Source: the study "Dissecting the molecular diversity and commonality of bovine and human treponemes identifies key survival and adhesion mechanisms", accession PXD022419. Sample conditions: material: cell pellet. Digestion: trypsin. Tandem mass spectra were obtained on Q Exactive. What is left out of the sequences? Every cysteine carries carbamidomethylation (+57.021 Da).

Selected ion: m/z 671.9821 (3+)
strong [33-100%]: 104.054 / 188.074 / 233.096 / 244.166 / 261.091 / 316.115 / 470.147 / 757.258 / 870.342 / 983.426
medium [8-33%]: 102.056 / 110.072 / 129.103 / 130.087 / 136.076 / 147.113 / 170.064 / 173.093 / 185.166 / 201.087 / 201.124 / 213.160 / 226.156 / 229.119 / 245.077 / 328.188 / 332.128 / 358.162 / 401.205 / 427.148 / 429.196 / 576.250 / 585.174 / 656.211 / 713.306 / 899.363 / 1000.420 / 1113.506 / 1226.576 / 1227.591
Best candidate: MEAEDLVIITADHGCDPK
Match confidence: secure
Could also be: none found
Modifications: only the fixed ones; Bonds covered: 10 of 17; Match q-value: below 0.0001; Measured neutral mass: 2012.924 Da
Labelled peaks: 147.113 y1 | 244.166 y2 | 576.250 y5 | 713.306 y6 | 899.363 y8 | 1000.420 y9 | 1113.506 y10 | 1226.576 y11 | 261.091 b2 | 332.128 b3 | 129.103 y1-H2O | 130.087 y1-NH3 | 226.156 y2-H2O | 233.096 a2 | 173.093 int TA | 185.166 int LV-CO | 201.087 int EA | 201.124 int DL-CO | 213.160 int LV | 229.119 int DL | 245.077 int ED | 316.115 int AED | 328.188 int DLV | 358.162 int EDL | 401.205 int ITAD | 429.196 int AEDL | 470.147 int DHGC | 102.056 Imm-E | 104.054 Imm-M | 110.072 Imm-H